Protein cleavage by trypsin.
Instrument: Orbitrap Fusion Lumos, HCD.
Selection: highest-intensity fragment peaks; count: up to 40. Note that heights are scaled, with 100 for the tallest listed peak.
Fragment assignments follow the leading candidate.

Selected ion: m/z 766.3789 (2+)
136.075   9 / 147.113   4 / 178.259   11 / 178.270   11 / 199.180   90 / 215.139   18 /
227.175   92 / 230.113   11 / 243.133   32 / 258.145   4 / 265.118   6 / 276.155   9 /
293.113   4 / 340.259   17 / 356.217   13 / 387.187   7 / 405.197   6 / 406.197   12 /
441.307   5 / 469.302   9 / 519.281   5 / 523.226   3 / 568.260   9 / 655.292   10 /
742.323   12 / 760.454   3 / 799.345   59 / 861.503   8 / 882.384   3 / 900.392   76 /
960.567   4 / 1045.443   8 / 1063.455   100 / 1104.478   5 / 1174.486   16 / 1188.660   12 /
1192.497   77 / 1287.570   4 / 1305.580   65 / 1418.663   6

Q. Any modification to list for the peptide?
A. Modifications to report: none.

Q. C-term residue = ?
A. Lysine, symbol K.

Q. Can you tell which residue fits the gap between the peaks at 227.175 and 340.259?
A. Subtraction gives 113.084, which matches the residue mass of leucine or isoleucine (L/I) (113.084).

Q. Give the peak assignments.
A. 147.11: y1+, 276.16: y2+, 405.20: y3+, 568.26: y4+, 655.29: y5+, 742.32: y6+, 799.35: y7+, 900.39: y8+, 1063.46: y9+, 1192.50: y10+, 1305.58: y11+, 1418.66: y12+, 227.18: b2+, 340.26: b3+, 469.30: b4+, 258.15: y2-H2O+, 387.19: y3-H2O+, 882.38: y8-H2O+, 1045.44: y9-H2O+, 523.23: y9-H2O++, 1174.49: y10-H2O+, 1287.57: y11-H2O+, 199.18: a2+, 441.31: a4+, 215.14: internal-LE-CO, 243.13: internal-LE, 265.12: internal-YT, 293.11: internal-EY, 356.22: internal-LLE, 406.20: internal-LEY, 519.28: internal-LLEY, 136.08: imm(Y)

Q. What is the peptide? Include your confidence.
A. LLLEYTGSSYEEK, confident, 99%
Likely interfering peptide: TQNPMVTGTSVLGVK, 2+, precursor 766.41. Ions: 230.11: b2+, 760.45: y8+, 861.50: y9+, 960.57: y10+, 1188.66: y12+